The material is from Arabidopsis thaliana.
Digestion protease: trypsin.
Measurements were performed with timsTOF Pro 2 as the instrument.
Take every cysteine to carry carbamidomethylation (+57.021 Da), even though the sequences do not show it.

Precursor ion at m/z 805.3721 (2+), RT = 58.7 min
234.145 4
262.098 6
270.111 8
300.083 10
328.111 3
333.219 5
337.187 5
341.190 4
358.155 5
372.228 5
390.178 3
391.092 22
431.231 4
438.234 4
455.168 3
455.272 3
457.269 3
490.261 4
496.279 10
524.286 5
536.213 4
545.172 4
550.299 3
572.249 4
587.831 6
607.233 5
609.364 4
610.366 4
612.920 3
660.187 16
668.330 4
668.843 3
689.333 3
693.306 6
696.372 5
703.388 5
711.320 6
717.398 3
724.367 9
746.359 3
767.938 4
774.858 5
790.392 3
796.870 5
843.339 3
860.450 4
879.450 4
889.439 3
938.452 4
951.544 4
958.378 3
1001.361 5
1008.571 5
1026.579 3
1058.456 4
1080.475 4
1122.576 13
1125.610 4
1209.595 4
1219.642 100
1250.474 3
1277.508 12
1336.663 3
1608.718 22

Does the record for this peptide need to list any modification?
Yes. Modification list: deamidation on N1 and deamidation on N5.

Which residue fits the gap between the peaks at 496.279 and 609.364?
Delta = 113.085; match: leucine or isoleucine (L/I) (residue mass 113.084).

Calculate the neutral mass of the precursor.
1608.730 Da, from (m/z − 1.00728) × 2.

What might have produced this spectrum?
N[+0.9840]CDPN[+0.9840]GPLMLYVSK, probability 95%

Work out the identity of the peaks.
- 234.145: y2
- 270.111: internal-PN[+0.9840]G
- 333.219: y3
- 391.092: b3
- 455.272: internal-PLML
- 496.279: y4
- 609.364: y5
- 660.187: b6
- 717.398: internal-PLMLYV
- 1001.361: b9
- 1122.576: y10
- 1219.642: y11
- 1277.508: b11

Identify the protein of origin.
Elongation factor 2 (LOS1, Q9ASR1), residues 369 to 382.

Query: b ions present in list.
b3, b6, b9 and b11.